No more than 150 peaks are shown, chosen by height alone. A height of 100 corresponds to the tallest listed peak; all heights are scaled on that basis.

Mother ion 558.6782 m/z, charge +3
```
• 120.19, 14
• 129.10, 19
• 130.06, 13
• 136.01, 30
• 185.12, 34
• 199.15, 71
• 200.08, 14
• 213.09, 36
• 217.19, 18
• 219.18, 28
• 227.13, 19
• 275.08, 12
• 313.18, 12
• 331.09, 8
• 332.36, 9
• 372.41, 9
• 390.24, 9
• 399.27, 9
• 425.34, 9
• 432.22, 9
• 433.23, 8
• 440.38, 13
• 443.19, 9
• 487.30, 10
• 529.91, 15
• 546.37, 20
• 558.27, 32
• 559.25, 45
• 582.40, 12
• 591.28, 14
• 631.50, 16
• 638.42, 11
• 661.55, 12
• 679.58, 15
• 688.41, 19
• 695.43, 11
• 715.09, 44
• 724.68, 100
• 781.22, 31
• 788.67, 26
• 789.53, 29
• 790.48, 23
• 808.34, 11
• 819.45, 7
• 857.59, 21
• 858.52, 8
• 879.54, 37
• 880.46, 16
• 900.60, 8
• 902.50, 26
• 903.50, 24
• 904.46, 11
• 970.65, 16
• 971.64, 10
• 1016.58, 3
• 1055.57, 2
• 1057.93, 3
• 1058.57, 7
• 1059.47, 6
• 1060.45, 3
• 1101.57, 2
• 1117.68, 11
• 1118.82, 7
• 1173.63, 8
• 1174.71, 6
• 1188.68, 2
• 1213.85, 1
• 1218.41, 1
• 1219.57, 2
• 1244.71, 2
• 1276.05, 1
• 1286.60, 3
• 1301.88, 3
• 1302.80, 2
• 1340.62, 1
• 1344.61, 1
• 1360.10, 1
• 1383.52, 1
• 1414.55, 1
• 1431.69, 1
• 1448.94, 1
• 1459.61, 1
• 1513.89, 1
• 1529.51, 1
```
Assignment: IIGDSAFLLILKDKK (high, 99%)
Calculated mass: 1673.0127 Da
Matched intensity: 33%
Protein: Alpha-mannosidase 2 (Man2a1, P27046)
Protein's organism: Mus musculus
Order taken from the database: G3-D4, L11-K12
Explained peaks: immonium F (120.19), y1-H2O (129.10), a2 (199.15), b2 (227.13), y2 (275.08), y3 (390.24), b4 (399.27), y5 (631.50), y11^2 (638.42), y13^2 (724.68), y14^2 (781.22), y7 (857.59), y7 M+1 (858.52), y8 (970.65), y8 M+1 (971.64), y9 (1117.68), y9 M+1 (1118.82), y10 (1188.68)

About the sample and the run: The origin of the sample is Mus musculus. Sample details: strain: C57BL/6; material: jejunum enterocytes. The proteins had been digested by trypsin. Fragment ions were generated by HCD. Fragment masses are of low resolution, good to about 0.5 m/z.